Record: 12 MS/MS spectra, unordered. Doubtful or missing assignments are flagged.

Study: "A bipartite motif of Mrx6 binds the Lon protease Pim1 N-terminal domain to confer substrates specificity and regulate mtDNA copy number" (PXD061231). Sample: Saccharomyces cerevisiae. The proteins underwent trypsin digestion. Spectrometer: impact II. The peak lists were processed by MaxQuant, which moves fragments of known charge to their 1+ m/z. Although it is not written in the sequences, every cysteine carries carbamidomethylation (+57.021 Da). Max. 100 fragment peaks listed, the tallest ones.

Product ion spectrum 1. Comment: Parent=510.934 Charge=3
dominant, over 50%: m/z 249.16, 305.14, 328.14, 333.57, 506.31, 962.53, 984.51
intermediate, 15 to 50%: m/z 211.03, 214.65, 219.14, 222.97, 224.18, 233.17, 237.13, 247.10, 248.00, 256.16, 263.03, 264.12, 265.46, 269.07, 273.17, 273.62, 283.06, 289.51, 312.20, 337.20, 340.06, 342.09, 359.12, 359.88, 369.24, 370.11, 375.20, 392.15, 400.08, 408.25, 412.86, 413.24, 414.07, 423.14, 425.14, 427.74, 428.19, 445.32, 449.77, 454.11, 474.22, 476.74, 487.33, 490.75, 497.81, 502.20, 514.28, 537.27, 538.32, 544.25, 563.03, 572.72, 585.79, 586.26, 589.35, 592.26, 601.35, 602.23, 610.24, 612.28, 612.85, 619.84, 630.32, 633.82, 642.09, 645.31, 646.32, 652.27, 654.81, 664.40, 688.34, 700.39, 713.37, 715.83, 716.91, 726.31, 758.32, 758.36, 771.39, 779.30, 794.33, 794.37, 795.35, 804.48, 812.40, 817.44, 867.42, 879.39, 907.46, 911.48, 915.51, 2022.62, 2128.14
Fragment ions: y4-NH3++ (214.65), y7++ (408.25), a3+ (428.19), y4+ (445.32), y9-CH4SO++ (506.31), y9++ (538.32), y10++ (619.84), y8+ (962.53)
Interpretation: EYYLM(ox)EQLKGIK (90%)
Formula: C70H111N15O21S
Cleavages seen: 5 of 11

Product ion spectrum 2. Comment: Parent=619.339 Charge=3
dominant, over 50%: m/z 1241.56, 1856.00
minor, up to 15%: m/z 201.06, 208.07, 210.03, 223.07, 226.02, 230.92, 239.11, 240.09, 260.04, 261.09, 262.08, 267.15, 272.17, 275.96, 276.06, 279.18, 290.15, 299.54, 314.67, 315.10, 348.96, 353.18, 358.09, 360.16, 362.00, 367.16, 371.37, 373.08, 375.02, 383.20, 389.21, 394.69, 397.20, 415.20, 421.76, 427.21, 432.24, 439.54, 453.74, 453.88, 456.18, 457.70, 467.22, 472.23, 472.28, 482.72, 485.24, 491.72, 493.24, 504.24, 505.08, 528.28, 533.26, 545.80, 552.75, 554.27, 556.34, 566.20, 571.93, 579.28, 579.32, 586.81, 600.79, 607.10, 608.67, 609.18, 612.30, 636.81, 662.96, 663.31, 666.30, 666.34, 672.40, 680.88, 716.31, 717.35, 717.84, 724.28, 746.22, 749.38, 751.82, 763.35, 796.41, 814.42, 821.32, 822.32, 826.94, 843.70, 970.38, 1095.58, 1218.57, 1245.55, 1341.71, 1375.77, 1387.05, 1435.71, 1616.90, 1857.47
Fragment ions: b2-NH3+ (223.07), y4+ (579.32), y11+ (1375.77), y13+ (1616.90), parent+ (1856.00)
Interpretation: (pyro)-QQQLQEKKPSVLQYR (60%)

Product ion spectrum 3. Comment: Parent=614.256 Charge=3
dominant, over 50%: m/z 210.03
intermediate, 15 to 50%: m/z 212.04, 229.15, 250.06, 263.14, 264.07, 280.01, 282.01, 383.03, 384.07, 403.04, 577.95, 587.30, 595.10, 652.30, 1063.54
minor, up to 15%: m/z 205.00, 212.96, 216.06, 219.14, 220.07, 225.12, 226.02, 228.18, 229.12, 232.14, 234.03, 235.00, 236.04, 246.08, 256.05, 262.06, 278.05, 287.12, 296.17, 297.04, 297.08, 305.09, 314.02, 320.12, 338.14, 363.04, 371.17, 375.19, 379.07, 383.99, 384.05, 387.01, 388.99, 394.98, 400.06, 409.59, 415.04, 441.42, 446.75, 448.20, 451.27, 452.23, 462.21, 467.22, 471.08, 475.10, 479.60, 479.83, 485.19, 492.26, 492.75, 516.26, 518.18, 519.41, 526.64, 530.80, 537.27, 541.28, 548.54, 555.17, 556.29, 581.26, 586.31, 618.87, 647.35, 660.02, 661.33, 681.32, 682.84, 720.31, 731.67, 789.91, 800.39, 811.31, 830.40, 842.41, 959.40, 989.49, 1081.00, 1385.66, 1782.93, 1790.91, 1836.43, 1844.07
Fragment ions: b2-NH3+ (225.12), y5+ (652.30), b6+ (811.31), y7+ (959.40)
Interpretation: LQDYCMACFAEYNR (90%)
Formula: C78H113N21O25S3
Cleavages seen: 3 of 13

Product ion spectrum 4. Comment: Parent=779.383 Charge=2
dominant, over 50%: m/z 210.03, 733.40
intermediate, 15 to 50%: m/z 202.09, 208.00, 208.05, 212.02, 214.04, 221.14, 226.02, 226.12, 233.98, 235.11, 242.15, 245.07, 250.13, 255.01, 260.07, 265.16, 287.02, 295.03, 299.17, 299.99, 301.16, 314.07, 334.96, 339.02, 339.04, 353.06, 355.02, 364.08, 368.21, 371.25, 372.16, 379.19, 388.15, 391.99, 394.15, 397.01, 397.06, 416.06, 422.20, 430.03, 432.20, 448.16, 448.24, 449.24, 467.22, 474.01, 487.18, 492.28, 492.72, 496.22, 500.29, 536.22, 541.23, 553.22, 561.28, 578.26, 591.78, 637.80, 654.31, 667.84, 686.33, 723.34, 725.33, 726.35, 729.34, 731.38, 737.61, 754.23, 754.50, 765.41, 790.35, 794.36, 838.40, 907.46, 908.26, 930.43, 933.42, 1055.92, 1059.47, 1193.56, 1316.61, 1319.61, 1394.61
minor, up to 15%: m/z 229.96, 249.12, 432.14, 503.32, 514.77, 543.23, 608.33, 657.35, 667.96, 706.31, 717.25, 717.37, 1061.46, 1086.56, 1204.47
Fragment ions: b2+ (242.15), b3+ (299.17), y4+ (500.29), y7+ (930.43), y8+ (1059.47), y11+ (1316.61)
Interpretation: LQGLSEEDWEPVR (90%)
Formula: C68H104N18O24
Cleavages seen: 5 of 12

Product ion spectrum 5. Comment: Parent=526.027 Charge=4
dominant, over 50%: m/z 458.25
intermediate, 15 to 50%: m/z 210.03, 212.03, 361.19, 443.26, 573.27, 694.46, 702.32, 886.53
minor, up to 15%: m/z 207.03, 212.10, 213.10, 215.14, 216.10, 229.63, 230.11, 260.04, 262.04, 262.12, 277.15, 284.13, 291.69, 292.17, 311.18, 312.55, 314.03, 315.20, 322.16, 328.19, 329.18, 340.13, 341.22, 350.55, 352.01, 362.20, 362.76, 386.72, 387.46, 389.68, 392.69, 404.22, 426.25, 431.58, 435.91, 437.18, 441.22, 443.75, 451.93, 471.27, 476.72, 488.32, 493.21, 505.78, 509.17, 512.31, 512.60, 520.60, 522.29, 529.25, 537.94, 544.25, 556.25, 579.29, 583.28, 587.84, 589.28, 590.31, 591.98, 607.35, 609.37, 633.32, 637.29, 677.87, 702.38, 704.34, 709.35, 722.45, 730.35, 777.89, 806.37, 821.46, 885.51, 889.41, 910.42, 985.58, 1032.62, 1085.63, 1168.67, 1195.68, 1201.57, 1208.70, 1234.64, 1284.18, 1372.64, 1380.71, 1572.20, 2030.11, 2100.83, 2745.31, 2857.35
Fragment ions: b2-H2O+ (212.10), y3++ (229.63), b2+ (230.11), b3-H2O+ (311.18), b3+ (329.18), y3-NH3+ (441.22), y3+ (458.25), y4-NH3+ (556.25), y4+ (573.27), b11++ (607.35), y5+ (702.32), y11-NH3++ (730.35), b10-H2O+ (1032.62), b11-H2O+ (1195.68)
Interpretation: QTVPAKKPSIYWEDPWR (90%)
Formula: C99H145N25O26
Cleavages seen: 6 of 16

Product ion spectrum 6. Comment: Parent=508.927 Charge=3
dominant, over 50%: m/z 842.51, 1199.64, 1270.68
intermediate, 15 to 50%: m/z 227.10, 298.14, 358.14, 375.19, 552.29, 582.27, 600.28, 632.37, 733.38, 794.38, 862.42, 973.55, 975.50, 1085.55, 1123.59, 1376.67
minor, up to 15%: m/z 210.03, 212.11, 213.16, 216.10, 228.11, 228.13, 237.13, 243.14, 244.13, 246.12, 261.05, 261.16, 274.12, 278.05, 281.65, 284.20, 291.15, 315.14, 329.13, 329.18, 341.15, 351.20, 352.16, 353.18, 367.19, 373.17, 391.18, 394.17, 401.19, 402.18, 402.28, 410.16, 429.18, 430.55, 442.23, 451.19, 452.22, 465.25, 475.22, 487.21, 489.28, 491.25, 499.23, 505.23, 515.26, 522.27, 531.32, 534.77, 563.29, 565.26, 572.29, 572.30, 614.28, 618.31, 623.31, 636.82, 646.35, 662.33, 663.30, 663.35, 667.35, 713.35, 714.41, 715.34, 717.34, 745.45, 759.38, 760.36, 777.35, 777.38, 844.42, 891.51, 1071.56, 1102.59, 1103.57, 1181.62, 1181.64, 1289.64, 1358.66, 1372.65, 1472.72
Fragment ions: y2-NH3+ (244.13), y2+ (261.16), b4-H2O+ (373.17), b4+ (391.18), b5-H2O+ (487.21), b5+ (505.23), y4+ (522.27), b6+ (618.31), y5+ (623.31), y6-H2O+ (662.33), y7-NH3+ (777.35), y7+ (794.38)
Interpretation: TSTTNLLNGTFNNK (90%)
Formula: C64H105N19O24
Cleavages seen: 7 of 13

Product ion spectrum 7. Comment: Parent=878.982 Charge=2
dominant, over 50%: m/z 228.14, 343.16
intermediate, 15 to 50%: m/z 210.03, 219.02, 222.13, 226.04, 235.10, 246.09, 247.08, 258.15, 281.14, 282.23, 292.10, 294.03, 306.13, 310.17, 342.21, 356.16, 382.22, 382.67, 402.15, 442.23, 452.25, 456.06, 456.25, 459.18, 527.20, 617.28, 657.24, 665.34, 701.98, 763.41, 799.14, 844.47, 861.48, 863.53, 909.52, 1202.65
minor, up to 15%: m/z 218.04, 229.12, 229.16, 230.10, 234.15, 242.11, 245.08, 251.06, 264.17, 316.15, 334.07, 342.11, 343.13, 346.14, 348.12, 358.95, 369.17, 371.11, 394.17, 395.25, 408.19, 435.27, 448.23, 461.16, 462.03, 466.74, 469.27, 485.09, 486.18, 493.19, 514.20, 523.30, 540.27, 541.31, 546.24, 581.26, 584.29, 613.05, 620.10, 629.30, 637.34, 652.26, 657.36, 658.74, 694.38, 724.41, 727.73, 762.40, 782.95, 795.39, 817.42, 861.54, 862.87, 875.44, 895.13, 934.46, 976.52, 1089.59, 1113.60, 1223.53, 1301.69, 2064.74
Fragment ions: b2+ (228.14), b3+ (343.16), b4+ (456.25), y6-H2O+ (657.36), y7+ (762.40), y8+ (861.48), y11+ (1202.65), y12+ (1301.69)
Interpretation: NLDLVNQVVSQVSSVR (90%)
Formula: C74H129N23O26
Cleavages seen: 6 of 15

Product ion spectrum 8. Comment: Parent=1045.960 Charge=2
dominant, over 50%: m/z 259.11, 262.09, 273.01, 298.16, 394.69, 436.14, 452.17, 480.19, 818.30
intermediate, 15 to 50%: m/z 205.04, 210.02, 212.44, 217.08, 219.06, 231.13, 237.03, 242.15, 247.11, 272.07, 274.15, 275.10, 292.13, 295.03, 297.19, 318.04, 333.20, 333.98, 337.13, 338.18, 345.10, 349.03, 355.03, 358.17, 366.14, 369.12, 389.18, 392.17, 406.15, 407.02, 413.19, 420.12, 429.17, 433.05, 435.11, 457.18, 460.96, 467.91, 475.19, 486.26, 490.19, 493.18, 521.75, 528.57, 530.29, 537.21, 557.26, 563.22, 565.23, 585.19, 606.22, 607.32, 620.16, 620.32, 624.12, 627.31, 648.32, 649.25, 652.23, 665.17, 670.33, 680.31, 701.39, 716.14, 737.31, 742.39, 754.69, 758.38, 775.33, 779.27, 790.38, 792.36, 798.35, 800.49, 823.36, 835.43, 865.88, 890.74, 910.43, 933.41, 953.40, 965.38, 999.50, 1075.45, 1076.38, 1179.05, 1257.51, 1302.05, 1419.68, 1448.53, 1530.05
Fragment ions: b2-NH3+ (275.10), b2+ (292.13), b3+ (452.17), y5+ (607.32), y7+ (835.43)
Interpretation: QYCLTATCEEDITDLMK (85%) / YQCLTATCEEDITDLMK (5%)
Two adjacent residues could be the other way round.
Formula: C86H139N21O33S3
Cleavages seen: 4 of 16

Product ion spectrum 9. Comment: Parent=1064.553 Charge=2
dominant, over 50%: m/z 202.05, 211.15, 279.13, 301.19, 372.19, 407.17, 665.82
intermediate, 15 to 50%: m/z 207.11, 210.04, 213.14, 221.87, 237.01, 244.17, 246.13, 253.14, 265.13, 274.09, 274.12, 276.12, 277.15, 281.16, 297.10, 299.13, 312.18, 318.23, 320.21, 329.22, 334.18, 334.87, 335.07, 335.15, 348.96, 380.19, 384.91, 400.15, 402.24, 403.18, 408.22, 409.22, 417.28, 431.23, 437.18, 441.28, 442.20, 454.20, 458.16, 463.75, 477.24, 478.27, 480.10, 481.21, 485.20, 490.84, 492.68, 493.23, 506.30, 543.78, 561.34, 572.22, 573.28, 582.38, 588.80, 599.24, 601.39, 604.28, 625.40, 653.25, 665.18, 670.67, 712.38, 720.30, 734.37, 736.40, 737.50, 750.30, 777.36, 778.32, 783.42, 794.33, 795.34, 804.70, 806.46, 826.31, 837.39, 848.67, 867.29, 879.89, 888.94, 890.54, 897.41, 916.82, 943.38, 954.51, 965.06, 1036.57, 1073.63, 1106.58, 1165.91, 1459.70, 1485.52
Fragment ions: b2+ (277.15), y3+ (301.19), y7+ (737.50), b6+ (794.33)
Interpretation: LYDECLYVAYTLPLLPGK (60%)

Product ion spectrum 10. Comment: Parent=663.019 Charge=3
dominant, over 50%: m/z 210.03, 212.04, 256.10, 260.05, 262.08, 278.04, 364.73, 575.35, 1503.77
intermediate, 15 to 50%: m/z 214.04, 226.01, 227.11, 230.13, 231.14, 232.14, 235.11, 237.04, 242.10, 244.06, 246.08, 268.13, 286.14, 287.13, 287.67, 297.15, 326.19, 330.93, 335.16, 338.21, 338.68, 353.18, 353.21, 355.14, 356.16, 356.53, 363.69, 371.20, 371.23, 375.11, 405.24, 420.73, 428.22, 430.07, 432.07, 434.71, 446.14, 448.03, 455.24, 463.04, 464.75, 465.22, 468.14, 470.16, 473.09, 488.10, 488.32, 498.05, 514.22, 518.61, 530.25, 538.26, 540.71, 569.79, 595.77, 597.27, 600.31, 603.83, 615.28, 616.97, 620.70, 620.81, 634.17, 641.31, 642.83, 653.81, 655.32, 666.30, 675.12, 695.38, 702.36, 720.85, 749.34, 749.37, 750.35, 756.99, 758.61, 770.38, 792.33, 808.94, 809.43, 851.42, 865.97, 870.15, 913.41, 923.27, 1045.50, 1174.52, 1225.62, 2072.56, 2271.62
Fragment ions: b3-H2O+ (353.18), b3+ (371.20), y4+ (488.32), y5+ (575.35), b11-H2O++ (641.31), y12++ (695.38), y14++ (808.94), y13+ (1503.77)
Interpretation: EQLLNNEKENSLSLSRL (90%)
Formula: C83H143N25O31
Cleavages seen: 5 of 16

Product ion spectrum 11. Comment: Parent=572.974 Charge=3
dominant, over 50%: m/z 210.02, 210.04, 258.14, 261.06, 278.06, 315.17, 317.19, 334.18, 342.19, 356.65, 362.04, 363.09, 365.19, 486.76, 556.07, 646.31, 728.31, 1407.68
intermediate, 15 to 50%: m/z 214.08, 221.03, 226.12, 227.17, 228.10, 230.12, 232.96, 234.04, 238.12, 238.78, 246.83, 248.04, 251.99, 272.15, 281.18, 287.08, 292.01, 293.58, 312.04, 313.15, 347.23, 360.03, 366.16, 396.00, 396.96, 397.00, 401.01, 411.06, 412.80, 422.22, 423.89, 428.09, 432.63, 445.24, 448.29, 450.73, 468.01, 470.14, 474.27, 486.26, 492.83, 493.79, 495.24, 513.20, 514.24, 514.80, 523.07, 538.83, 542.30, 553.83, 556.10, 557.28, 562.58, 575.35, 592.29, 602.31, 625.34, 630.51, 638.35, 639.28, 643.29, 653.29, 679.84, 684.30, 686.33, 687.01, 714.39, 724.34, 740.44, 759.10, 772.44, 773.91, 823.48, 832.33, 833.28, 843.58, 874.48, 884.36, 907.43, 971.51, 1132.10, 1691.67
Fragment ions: b2+ (227.17), y5-NH3++ (272.15), y9++ (486.26), y5-H2O+ (542.30), y13-NH3++ (679.84), b10+ (971.51)
Interpretation: ILDLGYAPGAWSQVAR (60%)

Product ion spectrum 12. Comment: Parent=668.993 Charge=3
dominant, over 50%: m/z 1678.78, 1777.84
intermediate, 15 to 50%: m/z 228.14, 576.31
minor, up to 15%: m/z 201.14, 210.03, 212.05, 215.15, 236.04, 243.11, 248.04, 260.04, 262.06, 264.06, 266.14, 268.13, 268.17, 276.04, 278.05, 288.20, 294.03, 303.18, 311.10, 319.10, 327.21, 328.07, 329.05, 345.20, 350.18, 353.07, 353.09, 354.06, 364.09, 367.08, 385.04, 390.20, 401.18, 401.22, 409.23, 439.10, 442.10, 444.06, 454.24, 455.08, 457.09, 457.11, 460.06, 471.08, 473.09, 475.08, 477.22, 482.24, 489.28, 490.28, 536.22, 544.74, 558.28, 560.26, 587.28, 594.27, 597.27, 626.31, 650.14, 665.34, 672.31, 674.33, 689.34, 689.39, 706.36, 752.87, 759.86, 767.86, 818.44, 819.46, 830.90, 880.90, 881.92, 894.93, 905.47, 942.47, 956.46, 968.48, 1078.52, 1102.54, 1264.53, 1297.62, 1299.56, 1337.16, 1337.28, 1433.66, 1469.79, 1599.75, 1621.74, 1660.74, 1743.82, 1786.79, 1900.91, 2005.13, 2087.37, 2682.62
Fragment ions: b2+ (228.14), y2+ (288.20), b3+ (327.21), y6++ (345.20), b9++ (477.22), y4+ (489.28), y15+++ (560.26), y5+ (576.31), b11++ (594.27), y6+ (689.39), y13++ (767.86), y7+ (818.44), y15-H2O++ (830.90), y16-NH3++ (880.90), y8+ (905.47), b12-NH3+ (1299.56), y12+ (1433.66), y14+ (1621.74), y15-H2O+ (1660.74), y15+ (1678.78), y16+ (1777.84)
Interpretation: NIVGSTHDEFSELSNSIR (99%)
Formula: C84H133N25O32
Cleavages seen: 12 of 17